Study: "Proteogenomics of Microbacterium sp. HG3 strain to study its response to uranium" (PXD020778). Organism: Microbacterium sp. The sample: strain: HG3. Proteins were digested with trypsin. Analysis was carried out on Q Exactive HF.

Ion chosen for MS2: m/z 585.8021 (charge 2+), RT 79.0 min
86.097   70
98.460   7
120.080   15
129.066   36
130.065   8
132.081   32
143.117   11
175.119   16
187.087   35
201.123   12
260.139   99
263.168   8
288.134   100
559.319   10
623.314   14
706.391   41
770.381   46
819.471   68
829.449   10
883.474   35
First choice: TWLFSTM[Oxidation]LR - 99%
Formula: C54H83N13O14S | Calculated monoisotopic mass: 1169.5903 Da | Precursor error: -0.6 ppm | Order taken from the database: T1-W2, S5-L8
Annotated peaks: {"86.097": "immonium L/I", "120.080": "immonium F", "175.119": "y1", "260.139": "a2", "288.134": "b2", "559.319": "y5-CH4SO", "623.314": "y5", "706.391": "y6-CH4SO", "770.381": "y6", "819.471": "y7-CH4SO", "883.474": "y7"}